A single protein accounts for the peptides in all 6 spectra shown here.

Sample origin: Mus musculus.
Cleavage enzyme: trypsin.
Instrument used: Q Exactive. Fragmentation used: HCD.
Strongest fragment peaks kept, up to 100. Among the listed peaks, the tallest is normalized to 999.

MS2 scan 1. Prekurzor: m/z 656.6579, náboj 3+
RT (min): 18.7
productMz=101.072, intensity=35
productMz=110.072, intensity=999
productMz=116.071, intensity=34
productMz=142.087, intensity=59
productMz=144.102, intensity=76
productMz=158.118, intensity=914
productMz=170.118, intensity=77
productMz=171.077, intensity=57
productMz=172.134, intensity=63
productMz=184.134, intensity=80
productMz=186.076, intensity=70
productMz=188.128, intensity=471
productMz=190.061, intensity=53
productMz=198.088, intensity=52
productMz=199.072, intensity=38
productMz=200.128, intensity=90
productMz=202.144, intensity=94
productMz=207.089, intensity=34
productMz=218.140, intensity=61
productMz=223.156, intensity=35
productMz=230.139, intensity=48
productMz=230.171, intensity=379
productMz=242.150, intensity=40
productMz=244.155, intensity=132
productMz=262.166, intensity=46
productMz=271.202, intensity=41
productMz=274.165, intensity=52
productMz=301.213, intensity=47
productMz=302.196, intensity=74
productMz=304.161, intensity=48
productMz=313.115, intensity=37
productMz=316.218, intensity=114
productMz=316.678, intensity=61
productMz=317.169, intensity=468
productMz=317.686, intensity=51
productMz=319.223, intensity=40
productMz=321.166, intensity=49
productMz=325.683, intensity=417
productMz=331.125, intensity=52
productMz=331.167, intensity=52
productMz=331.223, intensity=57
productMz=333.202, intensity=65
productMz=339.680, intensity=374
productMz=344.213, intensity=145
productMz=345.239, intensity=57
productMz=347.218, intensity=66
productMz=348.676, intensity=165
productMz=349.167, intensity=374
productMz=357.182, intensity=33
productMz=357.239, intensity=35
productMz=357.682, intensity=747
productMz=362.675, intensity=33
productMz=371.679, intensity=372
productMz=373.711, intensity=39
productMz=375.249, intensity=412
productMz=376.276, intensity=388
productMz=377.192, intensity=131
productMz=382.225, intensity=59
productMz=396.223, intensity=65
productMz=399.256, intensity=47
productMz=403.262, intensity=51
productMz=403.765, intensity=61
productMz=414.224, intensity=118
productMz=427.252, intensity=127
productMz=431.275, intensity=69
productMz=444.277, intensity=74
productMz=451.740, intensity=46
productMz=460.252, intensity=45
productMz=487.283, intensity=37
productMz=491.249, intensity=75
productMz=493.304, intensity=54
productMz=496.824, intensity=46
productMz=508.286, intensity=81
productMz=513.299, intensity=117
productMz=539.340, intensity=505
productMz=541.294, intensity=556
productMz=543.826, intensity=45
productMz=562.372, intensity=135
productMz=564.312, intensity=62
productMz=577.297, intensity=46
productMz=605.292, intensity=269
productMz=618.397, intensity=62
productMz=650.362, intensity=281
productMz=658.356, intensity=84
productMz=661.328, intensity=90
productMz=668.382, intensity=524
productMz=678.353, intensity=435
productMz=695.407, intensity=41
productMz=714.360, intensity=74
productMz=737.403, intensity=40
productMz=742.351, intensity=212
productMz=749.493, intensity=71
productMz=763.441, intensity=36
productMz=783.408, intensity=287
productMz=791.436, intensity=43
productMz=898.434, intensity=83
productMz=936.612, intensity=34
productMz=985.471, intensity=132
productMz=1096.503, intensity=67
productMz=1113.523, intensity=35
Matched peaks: {"376.276": "y1", "539.340": "y2", "668.382": "y3", "783.408": "y4", "898.434": "y5", "985.471": "y6", "1113.523": "y7", "344.213": "b1", "491.249": "b2", "605.292": "b3", "742.351": "b4", "371.679": "b4++", "1096.503": "y7-NH3", "427.252": "b2-CH4SO", "541.294": "b3-CH4SO", "678.353": "b4-CH4SO", "362.675": "b4-H2O++", "791.436": "b5-CH4SO", "316.218": "a1", "577.297": "a3", "714.360": "a4", "313.115": "QSD-H2O internal", "331.125": "QSD internal", "101.072": "Imm-Q", "110.072": "Imm-H", "230.171": "whole tag"}
Possible peptides:
#1 [TMT6plex]-NM[Oxidation]NHIQSDN[Deamidated]EYK[TMT6plex] (prob. 99%)

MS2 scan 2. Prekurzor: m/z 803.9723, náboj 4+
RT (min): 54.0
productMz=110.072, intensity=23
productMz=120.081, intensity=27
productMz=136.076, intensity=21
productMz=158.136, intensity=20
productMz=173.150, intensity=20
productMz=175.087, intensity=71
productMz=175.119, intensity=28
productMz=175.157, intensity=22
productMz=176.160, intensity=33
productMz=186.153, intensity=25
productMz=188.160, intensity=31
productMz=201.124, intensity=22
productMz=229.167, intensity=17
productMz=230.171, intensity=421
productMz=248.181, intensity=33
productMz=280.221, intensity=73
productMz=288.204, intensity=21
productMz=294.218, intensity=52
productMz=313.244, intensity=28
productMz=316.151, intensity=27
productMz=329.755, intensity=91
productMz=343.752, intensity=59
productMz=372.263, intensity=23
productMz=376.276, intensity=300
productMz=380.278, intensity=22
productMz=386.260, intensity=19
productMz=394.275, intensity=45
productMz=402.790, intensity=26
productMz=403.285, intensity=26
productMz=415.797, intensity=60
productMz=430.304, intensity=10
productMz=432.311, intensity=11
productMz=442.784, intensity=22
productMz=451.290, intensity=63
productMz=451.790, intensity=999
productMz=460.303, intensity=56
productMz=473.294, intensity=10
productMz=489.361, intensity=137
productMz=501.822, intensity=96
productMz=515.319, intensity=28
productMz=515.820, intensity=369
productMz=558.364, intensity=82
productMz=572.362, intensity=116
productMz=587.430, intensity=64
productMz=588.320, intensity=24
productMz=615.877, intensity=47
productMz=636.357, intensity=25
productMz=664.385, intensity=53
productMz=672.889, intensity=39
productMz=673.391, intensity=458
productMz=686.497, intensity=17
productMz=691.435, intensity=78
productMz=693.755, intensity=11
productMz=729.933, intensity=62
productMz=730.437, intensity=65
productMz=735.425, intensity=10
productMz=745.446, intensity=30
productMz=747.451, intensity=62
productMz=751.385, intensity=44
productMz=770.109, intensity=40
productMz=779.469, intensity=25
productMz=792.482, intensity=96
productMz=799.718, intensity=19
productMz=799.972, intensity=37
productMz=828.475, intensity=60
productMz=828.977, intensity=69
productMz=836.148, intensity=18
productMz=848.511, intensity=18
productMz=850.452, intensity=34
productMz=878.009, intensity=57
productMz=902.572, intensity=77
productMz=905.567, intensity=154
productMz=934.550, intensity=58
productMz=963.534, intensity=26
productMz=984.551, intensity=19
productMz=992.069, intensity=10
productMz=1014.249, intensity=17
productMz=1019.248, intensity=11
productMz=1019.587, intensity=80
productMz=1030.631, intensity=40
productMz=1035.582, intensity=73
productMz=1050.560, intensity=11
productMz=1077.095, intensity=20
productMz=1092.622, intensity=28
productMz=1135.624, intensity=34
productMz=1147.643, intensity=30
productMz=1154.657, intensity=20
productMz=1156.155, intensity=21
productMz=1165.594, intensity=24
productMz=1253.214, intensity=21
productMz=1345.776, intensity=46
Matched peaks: {"376.276": "y1", "489.361": "y2", "691.435": "y3", "792.482": "y4", "905.567": "y5", "1135.624": "y7", "828.475": "y9++", "878.009": "y10++", "934.550": "y11++", "992.069": "y12++", "1035.582": "y13++", "1156.155": "y15++", "587.430": "b1", "294.218": "b1++", "686.497": "b2", "343.752": "b2++", "394.275": "b3++", "902.572": "b4", "451.790": "b4++", "1030.631": "b5", "515.820": "b5++", "572.362": "b6++", "615.877": "b7++", "1345.776": "b8", "673.391": "b8++", "729.933": "b9++", "779.469": "b10++", "1154.657": "b14++", "770.109": "b14+++", "1147.643": "y15-NH3++", "442.784": "b4-H2O++", "664.385": "b8-H2O++", "1253.214": "b16-NH3++", "799.718": "precursor-NH3++++", "201.124": "VT internal", "316.151": "VTD internal", "473.294": "K[TMT6plex]D internal", "588.320": "K[TMT6plex]DD internal", "636.357": "YK[TMT6plex]D internal", "735.425": "VYK[TMT6plex]D internal", "751.385": "YK[TMT6plex]DD internal", "136.076": "Imm-Y", "230.171": "whole tag", "730.437": "b9++ isotope", "799.972": "precursor-NH3++++ isotope", "828.977": "y9++ isotope"}
Possible peptides:
#1 [TMT6plex]-K[TMT6plex]VTDQISDIVYK[TMT6plex]DDLTW[Oxidation]LK[TMT6plex] (prob. 90%)

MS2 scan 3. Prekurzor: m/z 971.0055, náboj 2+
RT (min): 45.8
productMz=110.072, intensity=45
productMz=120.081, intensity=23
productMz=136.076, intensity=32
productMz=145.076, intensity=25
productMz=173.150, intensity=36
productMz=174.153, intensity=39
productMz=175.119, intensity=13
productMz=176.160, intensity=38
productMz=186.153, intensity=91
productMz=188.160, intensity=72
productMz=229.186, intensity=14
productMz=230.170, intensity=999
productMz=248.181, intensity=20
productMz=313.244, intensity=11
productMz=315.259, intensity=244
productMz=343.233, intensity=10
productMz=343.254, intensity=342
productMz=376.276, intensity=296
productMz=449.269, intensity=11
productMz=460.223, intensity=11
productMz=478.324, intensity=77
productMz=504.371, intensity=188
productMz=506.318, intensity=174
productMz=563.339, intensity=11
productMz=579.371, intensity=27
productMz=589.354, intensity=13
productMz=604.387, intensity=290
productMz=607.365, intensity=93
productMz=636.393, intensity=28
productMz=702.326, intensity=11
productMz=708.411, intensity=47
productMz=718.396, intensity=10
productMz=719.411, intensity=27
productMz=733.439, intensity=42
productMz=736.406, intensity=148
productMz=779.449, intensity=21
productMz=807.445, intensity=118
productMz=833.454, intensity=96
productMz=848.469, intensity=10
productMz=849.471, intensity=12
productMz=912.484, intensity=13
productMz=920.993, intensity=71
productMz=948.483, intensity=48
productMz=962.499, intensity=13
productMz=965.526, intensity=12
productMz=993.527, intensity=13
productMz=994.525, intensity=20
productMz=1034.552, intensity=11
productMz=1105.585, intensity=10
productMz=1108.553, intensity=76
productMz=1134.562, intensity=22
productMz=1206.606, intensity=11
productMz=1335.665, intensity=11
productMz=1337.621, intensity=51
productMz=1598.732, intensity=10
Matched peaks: {"376.276": "y1", "604.387": "y2", "719.411": "y3", "833.454": "y4", "948.483": "y5", "1134.562": "y6", "343.254": "b1", "506.318": "b2", "607.365": "b3", "736.406": "b4", "807.445": "b5", "993.527": "b6", "1108.553": "b7", "1337.621": "b9", "589.354": "b3-H2O", "718.396": "b4-H2O", "315.259": "a1", "478.324": "a2", "579.371": "a3", "708.411": "a4", "779.449": "a5", "965.526": "a6", "962.499": "precursor-NH3++", "136.076": "Imm-Y", "230.170": "whole tag"}
Possible peptides:
#1 [TMT6plex]-LYTEAWDNDK[Succinyl]K[TMT6plex] (prob. 90%)

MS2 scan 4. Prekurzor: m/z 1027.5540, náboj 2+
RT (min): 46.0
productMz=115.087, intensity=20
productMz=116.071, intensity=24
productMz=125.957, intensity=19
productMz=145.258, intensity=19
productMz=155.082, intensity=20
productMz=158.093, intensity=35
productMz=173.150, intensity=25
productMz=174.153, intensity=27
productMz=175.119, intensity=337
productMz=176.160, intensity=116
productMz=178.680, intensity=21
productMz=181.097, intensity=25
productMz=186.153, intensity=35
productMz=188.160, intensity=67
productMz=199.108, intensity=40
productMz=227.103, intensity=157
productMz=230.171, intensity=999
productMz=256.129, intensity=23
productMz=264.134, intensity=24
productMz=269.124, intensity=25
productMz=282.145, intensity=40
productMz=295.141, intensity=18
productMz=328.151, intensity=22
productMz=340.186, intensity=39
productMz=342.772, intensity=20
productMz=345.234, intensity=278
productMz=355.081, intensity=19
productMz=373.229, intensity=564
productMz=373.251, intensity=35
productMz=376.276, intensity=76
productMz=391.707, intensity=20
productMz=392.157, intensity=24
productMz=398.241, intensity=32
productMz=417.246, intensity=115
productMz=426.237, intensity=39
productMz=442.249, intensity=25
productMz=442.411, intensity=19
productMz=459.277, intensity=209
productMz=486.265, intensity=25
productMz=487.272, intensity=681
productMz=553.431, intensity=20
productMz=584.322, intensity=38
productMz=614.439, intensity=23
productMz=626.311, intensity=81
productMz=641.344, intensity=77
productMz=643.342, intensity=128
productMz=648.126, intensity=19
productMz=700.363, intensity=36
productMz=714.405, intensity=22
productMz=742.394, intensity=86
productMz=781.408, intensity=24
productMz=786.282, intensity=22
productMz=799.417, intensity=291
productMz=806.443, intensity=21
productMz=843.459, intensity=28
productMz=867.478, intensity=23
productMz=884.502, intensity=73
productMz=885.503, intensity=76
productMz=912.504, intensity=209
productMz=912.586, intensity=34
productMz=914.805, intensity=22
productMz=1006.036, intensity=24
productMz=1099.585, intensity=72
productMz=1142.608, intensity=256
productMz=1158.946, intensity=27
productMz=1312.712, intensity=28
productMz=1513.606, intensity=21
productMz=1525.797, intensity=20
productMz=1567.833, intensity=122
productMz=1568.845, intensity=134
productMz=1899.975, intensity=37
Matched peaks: {"175.119": "y1", "417.246": "y3", "643.342": "y5", "843.459": "y7", "1142.608": "y10", "1312.712": "y12", "1567.833": "y15", "373.229": "b1", "487.272": "b2", "584.322": "b3", "641.344": "b4", "742.394": "b5", "799.417": "b6", "912.504": "b7", "158.093": "y1-NH3", "626.311": "y5-NH3", "781.408": "b6-H2O", "345.234": "a1", "459.277": "a2", "714.405": "a5", "884.502": "a7", "155.082": "PG internal", "181.097": "PT-H2O internal", "199.108": "PT internal", "227.103": "PE internal", "256.129": "PGT internal", "269.124": "NPG internal", "328.151": "TPE internal", "340.186": "PEI internal", "426.237": "PGTGI internal", "230.171": "whole tag", "885.503": "a7 isotope", "1568.845": "y15 isotope"}
Possible peptides:
#1 [TMT6plex]-E[Methyl]NPGTGIPTTVTPEIER (prob. 90%)

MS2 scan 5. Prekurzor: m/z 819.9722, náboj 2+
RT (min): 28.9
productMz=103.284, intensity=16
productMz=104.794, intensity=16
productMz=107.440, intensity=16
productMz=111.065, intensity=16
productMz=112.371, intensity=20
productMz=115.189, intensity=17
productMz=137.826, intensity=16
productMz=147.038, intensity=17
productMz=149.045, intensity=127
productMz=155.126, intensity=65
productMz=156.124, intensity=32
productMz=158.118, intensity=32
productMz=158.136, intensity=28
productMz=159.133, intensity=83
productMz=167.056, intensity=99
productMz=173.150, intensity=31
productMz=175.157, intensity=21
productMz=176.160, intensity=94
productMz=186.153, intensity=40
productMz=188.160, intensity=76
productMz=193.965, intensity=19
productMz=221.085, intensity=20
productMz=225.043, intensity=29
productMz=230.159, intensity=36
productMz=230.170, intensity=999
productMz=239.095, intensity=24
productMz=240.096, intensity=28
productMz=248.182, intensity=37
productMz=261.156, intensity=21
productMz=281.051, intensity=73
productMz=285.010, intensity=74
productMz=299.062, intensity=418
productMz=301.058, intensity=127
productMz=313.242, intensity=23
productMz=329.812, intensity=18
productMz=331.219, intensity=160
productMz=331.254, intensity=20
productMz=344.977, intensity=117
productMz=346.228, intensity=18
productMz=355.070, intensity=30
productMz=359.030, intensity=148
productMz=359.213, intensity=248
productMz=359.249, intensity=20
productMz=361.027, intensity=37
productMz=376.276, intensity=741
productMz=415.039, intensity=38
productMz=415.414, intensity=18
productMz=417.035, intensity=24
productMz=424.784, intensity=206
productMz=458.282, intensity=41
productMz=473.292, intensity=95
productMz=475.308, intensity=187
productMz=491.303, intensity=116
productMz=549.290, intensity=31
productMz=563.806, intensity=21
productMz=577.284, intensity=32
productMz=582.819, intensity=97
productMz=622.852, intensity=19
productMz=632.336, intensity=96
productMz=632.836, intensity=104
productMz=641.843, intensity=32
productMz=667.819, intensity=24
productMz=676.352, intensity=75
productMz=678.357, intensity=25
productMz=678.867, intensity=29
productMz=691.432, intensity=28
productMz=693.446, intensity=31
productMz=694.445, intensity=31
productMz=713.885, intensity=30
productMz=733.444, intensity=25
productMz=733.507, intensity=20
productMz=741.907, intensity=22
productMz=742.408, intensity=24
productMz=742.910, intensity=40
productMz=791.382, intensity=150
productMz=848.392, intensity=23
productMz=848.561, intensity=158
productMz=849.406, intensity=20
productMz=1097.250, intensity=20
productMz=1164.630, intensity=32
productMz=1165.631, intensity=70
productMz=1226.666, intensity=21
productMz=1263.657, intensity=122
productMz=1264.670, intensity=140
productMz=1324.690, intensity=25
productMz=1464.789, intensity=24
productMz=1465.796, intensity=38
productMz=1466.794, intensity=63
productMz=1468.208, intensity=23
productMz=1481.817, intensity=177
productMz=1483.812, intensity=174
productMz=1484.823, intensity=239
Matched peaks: {"376.276": "y1", "491.303": "y2", "848.561": "y3", "359.213": "b1", "458.282": "b2", "676.352": "b3", "791.382": "b4", "1263.657": "b6", "632.336": "b6++", "359.249": "y1-NH3", "473.292": "y2-H2O", "1164.630": "y5-NH3", "582.819": "y5-NH3++", "331.219": "a1", "230.170": "whole tag", "632.836": "b6++ isotope", "1264.670": "b6 isotope"}
Possible peptides:
#1 [TMT6plex]-EVW[Dioxidation]DK[TMT6plex]DK[TMT6plex] (prob. 90%)

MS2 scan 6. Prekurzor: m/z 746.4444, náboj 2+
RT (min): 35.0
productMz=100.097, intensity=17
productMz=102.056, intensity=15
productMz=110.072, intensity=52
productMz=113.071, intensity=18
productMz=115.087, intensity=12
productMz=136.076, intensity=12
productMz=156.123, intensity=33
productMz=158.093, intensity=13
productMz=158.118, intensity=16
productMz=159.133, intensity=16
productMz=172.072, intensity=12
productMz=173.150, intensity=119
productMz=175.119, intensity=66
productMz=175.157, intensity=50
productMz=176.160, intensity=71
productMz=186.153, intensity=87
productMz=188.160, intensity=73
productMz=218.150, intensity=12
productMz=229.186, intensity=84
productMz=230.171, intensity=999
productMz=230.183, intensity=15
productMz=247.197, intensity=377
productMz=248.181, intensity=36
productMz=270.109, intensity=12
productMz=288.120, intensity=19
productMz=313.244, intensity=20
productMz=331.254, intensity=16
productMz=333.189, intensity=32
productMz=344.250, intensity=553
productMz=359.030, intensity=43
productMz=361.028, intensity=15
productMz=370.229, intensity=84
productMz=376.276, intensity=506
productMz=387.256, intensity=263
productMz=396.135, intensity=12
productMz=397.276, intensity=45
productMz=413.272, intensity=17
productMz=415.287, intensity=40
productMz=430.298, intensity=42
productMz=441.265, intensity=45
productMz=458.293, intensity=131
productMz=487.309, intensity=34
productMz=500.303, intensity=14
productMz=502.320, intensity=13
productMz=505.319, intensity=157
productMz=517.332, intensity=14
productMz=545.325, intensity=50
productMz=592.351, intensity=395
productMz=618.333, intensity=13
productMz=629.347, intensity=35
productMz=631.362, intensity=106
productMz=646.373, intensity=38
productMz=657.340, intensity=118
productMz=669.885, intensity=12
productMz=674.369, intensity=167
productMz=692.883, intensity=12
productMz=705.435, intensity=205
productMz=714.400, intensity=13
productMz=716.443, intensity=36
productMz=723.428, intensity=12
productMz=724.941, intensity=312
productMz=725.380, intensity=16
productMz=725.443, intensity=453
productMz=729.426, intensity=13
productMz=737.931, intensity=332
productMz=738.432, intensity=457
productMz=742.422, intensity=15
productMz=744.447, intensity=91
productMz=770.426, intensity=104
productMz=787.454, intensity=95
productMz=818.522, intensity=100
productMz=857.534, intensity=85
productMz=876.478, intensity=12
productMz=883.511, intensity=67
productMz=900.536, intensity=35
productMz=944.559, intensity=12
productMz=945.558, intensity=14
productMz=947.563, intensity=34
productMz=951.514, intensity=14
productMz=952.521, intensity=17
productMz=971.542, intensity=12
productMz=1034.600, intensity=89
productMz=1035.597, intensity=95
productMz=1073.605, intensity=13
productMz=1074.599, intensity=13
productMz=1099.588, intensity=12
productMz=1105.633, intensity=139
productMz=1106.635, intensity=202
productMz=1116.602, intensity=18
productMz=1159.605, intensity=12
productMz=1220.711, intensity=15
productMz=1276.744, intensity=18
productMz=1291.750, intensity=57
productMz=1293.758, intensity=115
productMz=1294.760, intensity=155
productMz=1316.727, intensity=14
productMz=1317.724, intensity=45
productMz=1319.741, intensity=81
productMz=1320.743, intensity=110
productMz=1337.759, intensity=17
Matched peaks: {"376.276": "y1", "505.319": "y2", "592.351": "y3", "705.435": "y4", "818.522": "y5", "947.563": "y6", "1034.600": "y7", "1105.633": "y8", "387.256": "b1", "458.293": "b2", "545.325": "b3", "674.369": "b4", "787.454": "b5", "900.536": "b6", "1116.602": "b8", "487.309": "y2-H2O", "441.265": "b2-NH3", "657.340": "b4-NH3", "770.426": "b5-NH3", "883.511": "b6-NH3", "1099.588": "b8-NH3", "430.298": "a2", "517.332": "a3", "646.373": "a4", "737.931": "precursor-NH3++", "270.109": "ASE-H2O internal", "288.120": "ASE internal", "102.056": "Imm-E", "230.171": "whole tag", "738.432": "precursor-NH3++ isotope", "1035.597": "y7 isotope"}
Possible peptides:
#1 [TMT6plex]-R[Deamidated]ASEIISEK[TMT6plex] (prob. 90%)

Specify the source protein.
Nebulin (Neb, A0A571BF58).